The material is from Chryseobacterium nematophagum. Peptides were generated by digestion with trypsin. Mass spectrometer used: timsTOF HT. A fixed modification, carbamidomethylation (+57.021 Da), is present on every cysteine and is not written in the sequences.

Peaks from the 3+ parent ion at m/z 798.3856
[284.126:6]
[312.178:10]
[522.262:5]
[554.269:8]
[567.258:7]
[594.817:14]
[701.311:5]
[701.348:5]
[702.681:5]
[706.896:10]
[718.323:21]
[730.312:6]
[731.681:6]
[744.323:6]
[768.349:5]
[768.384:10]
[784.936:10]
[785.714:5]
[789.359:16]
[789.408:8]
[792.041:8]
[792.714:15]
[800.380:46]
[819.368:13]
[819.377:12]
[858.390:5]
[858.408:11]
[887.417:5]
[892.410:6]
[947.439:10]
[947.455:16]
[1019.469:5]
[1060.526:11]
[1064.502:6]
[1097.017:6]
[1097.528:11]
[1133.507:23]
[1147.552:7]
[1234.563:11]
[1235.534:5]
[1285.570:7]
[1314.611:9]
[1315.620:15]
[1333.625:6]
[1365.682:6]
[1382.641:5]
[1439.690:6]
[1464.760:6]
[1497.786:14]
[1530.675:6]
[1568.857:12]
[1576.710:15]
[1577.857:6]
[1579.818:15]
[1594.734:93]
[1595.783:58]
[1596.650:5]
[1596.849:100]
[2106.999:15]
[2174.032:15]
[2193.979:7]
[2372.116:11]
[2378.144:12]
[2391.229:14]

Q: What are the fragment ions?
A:
mz,ion
312.178,y2 +HR
718.323,y5 +YQD
819.377,y6 +T
947.439,y7 +Q
1060.526,y8 +I
1147.552,y9 +S
858.408,y14(2+)
1097.017,y18(2+)
731.681,y18(3+)
1019.469,b9
1133.507,b10 +N
567.258,b10(2+)
1333.625,b12 +IS
701.311,y5-NH3
887.417,b8-NH3
1315.620,b12-H2O
792.714,prec-NH3(3+)
1097.528,y18(2+) iso1

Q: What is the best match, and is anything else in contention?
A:
* SISFDKPEDNISIQTYQDHR (99%)